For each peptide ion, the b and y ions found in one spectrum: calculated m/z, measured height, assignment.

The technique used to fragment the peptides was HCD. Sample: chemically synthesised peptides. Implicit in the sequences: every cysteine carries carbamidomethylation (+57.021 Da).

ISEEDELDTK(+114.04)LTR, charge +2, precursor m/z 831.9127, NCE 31
175.119: I = 15 = y1, 201.123: I = 15 = b2, 276.167: I = 22 = y2, 330.166: I = 6 = b3, 389.251: I = 23 = y3
459.209: I = 10 = b4, 545.299: I = 2 = y8++, 574.235: I = 8 = b5, 602.812: I = 3 = y9++, 631.389: I = 18 = y4
703.278: I = 9 = b6, 731.855: I = 8 = y11++, 732.436: I = 51 = y5, 775.371: I = 24 = y12++, 847.463: I = 100 = y6
931.389: I = 3 = b8, 960.547: I = 71 = y7, 1089.590: I = 45 = y8, 1204.617: I = 61 = y9, 1274.575: I = 2 = b10
1333.659: I = 28 = y10, 1462.702: I = 14 = y11, 1549.734: I = 12 = y12

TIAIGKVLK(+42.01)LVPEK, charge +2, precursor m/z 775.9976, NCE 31
147.113: I = 9 = y1, 215.139: I = 26 = b2, 276.155: I = 5 = y2, 286.176: I = 42 = b3, 373.208: I = 100 = y3
399.260: I = 4 = b4, 472.277: I = 11 = y4, 483.821: I = 4 = b9++, 540.363: I = 3 = b10++, 548.360: I = 2 = y9++
576.871: I = 7 = y10++, 585.361: I = 5 = y5, 633.413: I = 8 = y11++, 668.932: I = 24 = y12++, 683.445: I = 9 = b7
725.474: I = 2 = y13++, 755.466: I = 6 = y6, 796.529: I = 5 = b8, 868.550: I = 12 = y7, 966.635: I = 7 = b9
967.619: I = 13 = y8, 1079.719: I = 11 = b10, 1095.714: I = 6 = y9, 1152.735: I = 32 = y10, 1178.787: I = 19 = b11
1265.819: I = 7 = y11, 1336.856: I = 13 = y12

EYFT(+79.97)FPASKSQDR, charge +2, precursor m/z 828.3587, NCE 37
175.119: I = 17 = y1, 293.113: I = 9 = b2, 444.730: I = 11 = y8++, 518.265: I = 2 = y9++, 633.331: I = 11 = y5
720.363: I = 11 = y6, 791.401: I = 11 = y7, 888.453: I = 100 = y8, 1035.522: I = 9 = y9

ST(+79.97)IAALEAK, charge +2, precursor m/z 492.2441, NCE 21
147.113: I = 4 = y1, 218.150: I = 23 = y2, 269.053: I = 19 = b2, 347.193: I = 8 = y3, 358.221: I = 4 = y7++
382.137: I = 5 = b3, 453.174: I = 7 = b4, 460.277: I = 10 = y4, 524.212: I = 1 = b5, 531.314: I = 29 = y5
602.351: I = 100 = y6, 715.435: I = 43 = y7

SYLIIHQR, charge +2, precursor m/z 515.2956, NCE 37
175.119: I = 22 = y1, 251.103: I = 89 = b2, 277.164: I = 14 = y4++, 303.178: I = 22 = y2, 333.706: I = 7 = y5++
364.187: I = 34 = b3, 390.248: I = 4 = y6++, 440.236: I = 57 = y3, 553.320: I = 100 = y4, 666.405: I = 88 = y5
779.489: I = 76 = y6

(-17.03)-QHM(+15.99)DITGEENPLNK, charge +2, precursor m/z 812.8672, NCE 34
147.113: I = 10 = y1, 249.098: I = 82 = b2, 261.156: I = 49 = y2, 374.240: I = 7 = y3, 396.134: I = 39 = b3
456.182: I = 1 = b8++, 471.293: I = 72 = y4, 511.161: I = 100 = b4, 585.336: I = 14 = y5, 624.245: I = 30 = b5
626.251: I = 2 = b11++, 714.378: I = 7 = y6, 725.292: I = 8 = b6, 782.314: I = 5 = b7, 843.421: I = 3 = y7
900.442: I = 21 = y8, 911.356: I = 10 = b8, 1001.490: I = 34 = y9, 1040.399: I = 9 = b9, 1114.574: I = 6 = y10
1154.442: I = 20 = b10, 1229.601: I = 7 = y11, 1251.495: I = 1 = b11, 1376.636: I = 2 = y12

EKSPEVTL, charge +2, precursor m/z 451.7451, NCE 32
132.102: I = 86 = y1, 233.150: I = 100 = y2, 258.145: I = 11 = b2, 286.140: I = 3 = b5++, 332.218: I = 1 = y3
345.177: I = 13 = b3, 386.198: I = 2 = b7++, 442.230: I = 3 = b4, 558.313: I = 2 = y5, 571.272: I = 22 = b5
670.341: I = 28 = b6, 771.388: I = 8 = b7, 773.440: I = 1 = y7

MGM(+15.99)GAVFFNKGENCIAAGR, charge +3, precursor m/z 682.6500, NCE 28
175.119: I = 8 = y1, 189.069: I = 10 = b2, 232.140: I = 9 = y2, 303.178: I = 8 = y3, 336.105: I = 17 = b3
374.215: I = 23 = y4, 393.126: I = 3 = b4, 464.163: I = 18 = b5, 487.299: I = 12 = y5, 538.269: I = 9 = y10++
563.232: I = 11 = b6, 595.291: I = 27 = y11++, 647.329: I = 10 = y6, 668.825: I = 41 = y12++, 742.359: I = 100 = y13++
761.372: I = 25 = y7, 791.893: I = 77 = y14++, 827.412: I = 19 = y15++, 855.923: I = 77 = y16++, 890.415: I = 8 = y8
929.440: I = 7 = y17++, 947.436: I = 41 = y9, 957.951: I = 27 = y18++, 1075.531: I = 7 = y10, 1189.574: I = 6 = y11

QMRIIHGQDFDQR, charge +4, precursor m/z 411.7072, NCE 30
175.119: I = 18 = y1, 283.140: I = 5 = y4++, 303.178: I = 100 = y2, 390.221: I = 8 = b6++, 416.207: I = 2 = b3
418.204: I = 41 = y3, 418.732: I = 22 = b7++, 482.761: I = 8 = b8++, 529.292: I = 2 = b4, 540.274: I = 39 = b9++
565.273: I = 8 = y4, 642.376: I = 10 = b5, 671.322: I = 1 = b11++, 680.300: I = 5 = y5, 779.435: I = 5 = b6
836.456: I = 2 = b7, 865.380: I = 5 = y7